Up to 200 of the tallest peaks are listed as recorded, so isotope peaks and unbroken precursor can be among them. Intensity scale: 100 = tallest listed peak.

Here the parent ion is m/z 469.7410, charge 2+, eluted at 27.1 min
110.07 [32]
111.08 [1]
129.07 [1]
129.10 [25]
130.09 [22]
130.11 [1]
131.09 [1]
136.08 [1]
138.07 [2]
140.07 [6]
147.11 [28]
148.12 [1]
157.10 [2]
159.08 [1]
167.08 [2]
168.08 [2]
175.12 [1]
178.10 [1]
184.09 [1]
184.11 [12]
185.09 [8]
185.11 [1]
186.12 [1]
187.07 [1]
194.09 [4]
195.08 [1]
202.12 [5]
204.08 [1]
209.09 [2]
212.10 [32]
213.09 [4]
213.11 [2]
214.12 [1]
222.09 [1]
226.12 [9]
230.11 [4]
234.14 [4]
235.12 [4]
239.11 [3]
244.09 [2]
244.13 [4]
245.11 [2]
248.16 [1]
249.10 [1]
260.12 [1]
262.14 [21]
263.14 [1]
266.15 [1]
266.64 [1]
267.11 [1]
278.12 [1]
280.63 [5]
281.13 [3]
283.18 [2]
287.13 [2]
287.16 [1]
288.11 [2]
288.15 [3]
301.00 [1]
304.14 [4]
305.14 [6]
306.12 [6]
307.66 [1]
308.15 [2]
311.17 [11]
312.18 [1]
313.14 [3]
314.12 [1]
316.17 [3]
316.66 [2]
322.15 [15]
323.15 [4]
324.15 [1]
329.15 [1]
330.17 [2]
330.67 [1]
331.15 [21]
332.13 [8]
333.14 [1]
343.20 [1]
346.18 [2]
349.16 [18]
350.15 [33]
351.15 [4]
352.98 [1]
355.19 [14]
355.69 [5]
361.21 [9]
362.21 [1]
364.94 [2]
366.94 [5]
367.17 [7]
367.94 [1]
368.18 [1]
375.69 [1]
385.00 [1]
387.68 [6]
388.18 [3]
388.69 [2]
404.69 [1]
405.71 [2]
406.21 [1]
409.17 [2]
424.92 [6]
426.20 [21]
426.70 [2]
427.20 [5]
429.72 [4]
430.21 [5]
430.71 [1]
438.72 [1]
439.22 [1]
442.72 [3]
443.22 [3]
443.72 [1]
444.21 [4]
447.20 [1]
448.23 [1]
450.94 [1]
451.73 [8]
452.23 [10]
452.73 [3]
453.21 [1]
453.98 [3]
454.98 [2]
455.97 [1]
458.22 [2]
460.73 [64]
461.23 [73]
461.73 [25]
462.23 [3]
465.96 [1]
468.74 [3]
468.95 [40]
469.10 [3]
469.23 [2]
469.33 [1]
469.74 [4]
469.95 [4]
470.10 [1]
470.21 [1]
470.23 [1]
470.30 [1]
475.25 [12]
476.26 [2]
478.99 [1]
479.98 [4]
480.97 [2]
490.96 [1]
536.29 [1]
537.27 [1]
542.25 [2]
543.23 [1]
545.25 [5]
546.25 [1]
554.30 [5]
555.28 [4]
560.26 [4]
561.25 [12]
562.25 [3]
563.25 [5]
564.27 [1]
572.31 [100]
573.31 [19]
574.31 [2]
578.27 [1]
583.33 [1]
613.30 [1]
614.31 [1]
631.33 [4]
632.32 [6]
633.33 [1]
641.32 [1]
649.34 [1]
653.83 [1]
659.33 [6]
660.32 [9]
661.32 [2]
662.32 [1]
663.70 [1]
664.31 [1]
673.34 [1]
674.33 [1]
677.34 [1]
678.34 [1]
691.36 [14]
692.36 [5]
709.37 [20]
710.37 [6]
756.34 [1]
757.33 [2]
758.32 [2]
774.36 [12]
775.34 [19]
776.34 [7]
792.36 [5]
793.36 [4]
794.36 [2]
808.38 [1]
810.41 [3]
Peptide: QTHPNVDK - 0.99
Modified residues: none | Theoretical neutral mass: 937.4617 Da | Explained intensity: 71% | Protein's organism: Homo sapiens
Assignments:
* 110.07 = Imm-H
* 111.08 = Imm-H M+1
* 129.10 = y1-18
* 130.09 = y1-17
* 130.11 = y1-18 M+1
* 131.09 = y1-17 M+1
* 147.11 = y1
* 148.12 = y1 M+1
* 186.12 = internal NV-28
* 202.12 = a2
* 212.10 = b2-18
* 213.09 = b2-17
* 213.11 = b2-18 M+1
* 214.12 = internal NV
* 230.11 = b2
* 235.12 = internal HP
* 239.11 = internal TH
* 244.13 = y2-18
* 245.11 = y2-17
* 262.14 = y2
* 263.14 = y2 M+1
* 280.63 = b5-18^2
* 281.13 = b5-18^2 M+1
* 311.17 = internal PNV
* 312.18 = internal PNV M+1
* 329.15 = internal NVD
* 330.17 = b6-18^2
* 330.67 = b6-18^2 M+1
* 343.20 = y3-18
* 346.18 = y6-18^2
* 349.16 = b3-18
* 350.15 = b3-17
* 351.15 = b3-17 M+1
* 355.19 = y6^2
* 355.69 = y6^2 M+1
* 361.21 = y3
* 362.21 = y3 M+1
* 367.17 = b3
* 368.18 = b3 M+1
* 387.68 = b7-18^2
* 388.18 = b7-18^2 M+1
* 405.71 = y7^2
* 406.21 = y7^2 M+1
* 426.20 = internal PNVD
* 427.20 = internal PNVD M+1
* 447.20 = b4-17
* 448.23 = internal HPNV
* 458.22 = y4-17
* 460.73 = prec-18^2
* 461.23 = prec-17^2
* 461.73 = prec-17^2 M+1
* 462.23 = prec-17^2 M+2
* 469.74 = prec^2
* 475.25 = y4
* 476.26 = y4 M+1
* 554.30 = y5-18
* 555.28 = y5-17
* 560.26 = b5-18
* 561.25 = b5-17
* 562.25 = b5-17 M+1
* 572.31 = y5
* 573.31 = y5 M+1
* 574.31 = y5 M+2
* 578.27 = b5
* 659.33 = b6-18
* 660.32 = b6-17
* 661.32 = b6-17 M+1
* 662.32 = b6-17 M+2
* 677.34 = b6
* 678.34 = b6 M+1
* 691.36 = y6-18
* 692.36 = y6-18 M+1
* 709.37 = y6
* 710.37 = y6 M+1
* 774.36 = b7-18
* 775.34 = b7-17
* 776.34 = b7-17 M+1
* 792.36 = b7
* 793.36 = b7 M+1
* 810.41 = y7

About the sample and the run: Derived from Homo sapiens. Fragmentation was carried out by HCD.